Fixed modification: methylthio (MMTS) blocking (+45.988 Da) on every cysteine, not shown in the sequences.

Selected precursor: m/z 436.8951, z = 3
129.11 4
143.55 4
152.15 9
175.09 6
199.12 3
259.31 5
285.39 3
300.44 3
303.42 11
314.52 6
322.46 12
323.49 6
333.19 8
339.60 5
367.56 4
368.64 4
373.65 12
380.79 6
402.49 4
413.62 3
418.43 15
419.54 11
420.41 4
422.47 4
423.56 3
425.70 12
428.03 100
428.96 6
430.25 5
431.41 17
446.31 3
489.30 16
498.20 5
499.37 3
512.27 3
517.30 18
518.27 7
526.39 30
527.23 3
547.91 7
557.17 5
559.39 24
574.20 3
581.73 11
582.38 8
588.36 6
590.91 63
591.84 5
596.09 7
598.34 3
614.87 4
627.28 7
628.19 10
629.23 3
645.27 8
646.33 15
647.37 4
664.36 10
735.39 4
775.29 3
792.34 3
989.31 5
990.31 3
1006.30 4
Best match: KEGMQAFVDKR, secure
Modifications: none
Chemical formula: C56H93N17O17S
Theoretical neutral mass: 1307.6656 Da
Mass error: -1.6 ppm
Backbone bonds with an ion: 8 of 10
Protein match: Probable enoyl-CoA hydratase, mitochondrial (BEMITA_LOCUS11625, A0A9P0AK08)
Order not fixed by the main ion series: G3-Q5
Labelled peaks: 152.15 y2 2+, 175.09 y1, 418.43 y3, 517.30 y4, 518.27 y4 13C, 526.39 y9 2+, 574.20 b5, 581.73 y10-H2O 2+, 590.91 y10 2+, 627.28 b6-H2O, 645.27 b6, 646.33 y5-H2O, 664.36 y5, 735.39 y6, 775.29 b7-NH3, 792.34 b7

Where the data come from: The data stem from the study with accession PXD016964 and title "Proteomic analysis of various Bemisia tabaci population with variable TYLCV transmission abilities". organism=Bemisia tabaci. The sample was digested using trypsin. Measured on LTQ Orbitrap Velos. Expect fragment mass errors of up to 0.5 m/z.